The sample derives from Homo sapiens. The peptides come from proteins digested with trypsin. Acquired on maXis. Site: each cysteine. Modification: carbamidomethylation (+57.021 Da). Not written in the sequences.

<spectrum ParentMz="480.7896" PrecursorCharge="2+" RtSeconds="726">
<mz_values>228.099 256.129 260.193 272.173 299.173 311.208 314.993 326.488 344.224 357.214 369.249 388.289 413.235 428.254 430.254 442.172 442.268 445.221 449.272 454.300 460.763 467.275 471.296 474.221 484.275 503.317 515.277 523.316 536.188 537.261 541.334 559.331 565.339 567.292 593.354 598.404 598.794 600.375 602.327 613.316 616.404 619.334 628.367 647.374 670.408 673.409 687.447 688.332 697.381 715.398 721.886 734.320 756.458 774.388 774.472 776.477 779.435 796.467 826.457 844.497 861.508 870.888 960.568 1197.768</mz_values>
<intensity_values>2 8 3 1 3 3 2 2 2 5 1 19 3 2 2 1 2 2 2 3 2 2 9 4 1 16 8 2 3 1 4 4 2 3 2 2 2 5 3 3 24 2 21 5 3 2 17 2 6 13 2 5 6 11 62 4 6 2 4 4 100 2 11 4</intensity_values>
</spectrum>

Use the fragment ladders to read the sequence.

The precursor's neutral mass is 959.565 Da, given m/z 480.7896 and charge 2+.

Reading from the C-terminal end, the y series starts at water plus a proton (19.018):
y2 260.193: +241.175 = possibly K + L/I
y3 388.289: +128.096 = K
y4 503.317: +115.028 = D
y5 616.404: +113.087 = L/I
y6 687.447: +71.043 = A
y7 774.472: +87.025 = S
y8 861.508: +87.036 = S
Delta (MH+ - last y): 99.06 = V

Result: VSSALDK[241.175 Da], incomplete where a mass is shown. L = Leu or Ile.

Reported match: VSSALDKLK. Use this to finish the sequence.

241.175 Da is LK, whose residues add up to 241.179.
Calculated mass 959.565 Da; observed 959.565 Da.

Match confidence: 99%
Explained peaks:
y8 861.508
y7 774.472
y5 616.404
y3 388.289
y6 687.447
y4 503.317
precursor 960.568
b3-18 256.129
y7-18 756.458
int(LDK) 357.214
y6-17 670.408
y2 260.193
y6^2 344.224
int(ALDK) 428.254
b8-18 796.467
y5-18 598.404